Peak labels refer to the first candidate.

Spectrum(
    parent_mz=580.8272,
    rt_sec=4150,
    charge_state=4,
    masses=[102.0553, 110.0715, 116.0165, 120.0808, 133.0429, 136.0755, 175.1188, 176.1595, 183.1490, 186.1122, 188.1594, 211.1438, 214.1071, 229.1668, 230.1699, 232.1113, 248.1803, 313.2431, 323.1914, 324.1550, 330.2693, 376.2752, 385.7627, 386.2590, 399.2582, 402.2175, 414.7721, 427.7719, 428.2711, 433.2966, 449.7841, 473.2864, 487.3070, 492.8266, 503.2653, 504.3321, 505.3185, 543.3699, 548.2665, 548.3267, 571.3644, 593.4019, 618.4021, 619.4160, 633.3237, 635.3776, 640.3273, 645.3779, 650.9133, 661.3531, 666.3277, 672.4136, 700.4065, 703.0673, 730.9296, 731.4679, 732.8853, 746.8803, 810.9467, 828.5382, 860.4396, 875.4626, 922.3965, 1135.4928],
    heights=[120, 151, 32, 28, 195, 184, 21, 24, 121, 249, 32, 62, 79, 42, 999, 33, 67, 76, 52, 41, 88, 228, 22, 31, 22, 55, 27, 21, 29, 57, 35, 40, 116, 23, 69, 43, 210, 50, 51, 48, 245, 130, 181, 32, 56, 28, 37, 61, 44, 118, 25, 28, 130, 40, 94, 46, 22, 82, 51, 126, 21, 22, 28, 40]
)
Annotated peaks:
376.28  y(1) +K(tmt)
505.32  y(2) +E
618.40  y(3) +L
828.54  y(5) +PL
414.77  y(5)++
593.40  y(6)++ +K(tmt)
650.91  y(7)++ +D
730.93  y(8)++ +C(cam)
810.95  y(9)++ +C(cam)
875.46  y(10)++ +E
571.36  b(2) +(tmt)-LK(succ)
700.41  b(3) +E
860.44  b(4) +C(cam)
1135.49  b(6) +C(cam)D
746.88  b(7)++ +K(tmt)
487.31  y(2)-H2O
543.37  a(2)
672.41  a(3)
633.32  int. C(cam)DK(tmt)
102.06  imm E
133.04  imm C(cam)
230.17  intact tag
Suggested sequence: (tmt)-LK(succ)EC(cam)C(cam)DK(tmt)PLLEK(tmt) [90%]
Modified residues: a TMT 6/10/11-plex tag on the N-terminus, succinylation on K2, carbamidomethylation on C4, carbamidomethylation on C5, a TMT 6/10/11-plex tag on K7 and a TMT 6/10/11-plex tag on K12; Molecular formula: C93[13C]12H177N20[15N]3O30S2; Error: +0.4 ppm; Protein match: Albumin (ALB, P02769); Residues: 298-309

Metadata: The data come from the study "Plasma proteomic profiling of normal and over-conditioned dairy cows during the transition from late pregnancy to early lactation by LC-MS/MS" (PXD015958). Sample source (organism): Bos taurus. Experimental condition: strain: Holstein; material: blood plasma. Proteins were subjected to digestion with trypsin. MS instrument: Q Exactive Plus.